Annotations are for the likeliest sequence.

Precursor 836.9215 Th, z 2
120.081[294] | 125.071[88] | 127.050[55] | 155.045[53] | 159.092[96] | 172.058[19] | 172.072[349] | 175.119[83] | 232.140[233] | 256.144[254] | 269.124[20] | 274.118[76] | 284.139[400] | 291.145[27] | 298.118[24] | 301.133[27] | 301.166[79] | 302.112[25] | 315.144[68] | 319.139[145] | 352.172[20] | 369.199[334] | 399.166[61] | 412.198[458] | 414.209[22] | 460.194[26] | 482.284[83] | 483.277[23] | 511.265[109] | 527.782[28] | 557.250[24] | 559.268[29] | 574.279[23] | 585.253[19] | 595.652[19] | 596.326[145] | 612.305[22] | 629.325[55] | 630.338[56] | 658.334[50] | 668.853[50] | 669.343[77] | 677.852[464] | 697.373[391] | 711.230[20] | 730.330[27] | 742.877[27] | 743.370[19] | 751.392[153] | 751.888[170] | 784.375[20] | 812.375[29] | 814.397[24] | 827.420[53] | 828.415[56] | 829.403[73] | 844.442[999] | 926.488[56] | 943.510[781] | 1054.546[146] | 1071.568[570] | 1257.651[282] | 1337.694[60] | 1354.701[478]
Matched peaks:
y1: 175.119
y2: 232.140
y3: 369.199
y4: 482.284
y5: 596.326
y6: 697.373
y7: 844.442
y8: 943.510
y9: 1071.568
y10: 1257.651
y10++: 629.325
y11: 1354.701
y11++: 677.852
y12++: 751.392
b2: 172.072
b3: 319.139
b6: 730.330
b7: 829.403
y3-NH3: 352.172
y7-NH3: 827.420
y7-NH3++: 414.209
y8-NH3: 926.488
y9-NH3: 1054.546
y11-H2O++: 668.853
y11-NH3++: 669.343
y12-NH3++: 742.877
b2-NH3: 155.045
b3-H2O: 301.133
b3-NH3: 302.112
b4-NH3: 399.166
b7-NH3: 812.375
a3: 291.145
prec-NH3++: 828.415
PW-CO internal: 256.144
PW internal: 284.139
WQ internal: 315.144
PWQ internal: 412.198
PWQV internal: 511.265
FPWQ internal: 559.268
PWQVF internal: 658.334
imm F: 120.081
imm W: 159.092
y12++ isotope: 751.888
Interpretation: GNFPWQVFTNIHGR (prob. 99%)
Modifications: none
Precursor error: +0.9 ppm
Source protein: Complement C1r subcomponent (C1R, P00736)
Location: 473-486
Precursor neutral mass: 1671.828 Da
Order not shown by the fragments: G1-N2

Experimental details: Taxon: Homo sapiens. The experiment used HCD for fragmentation.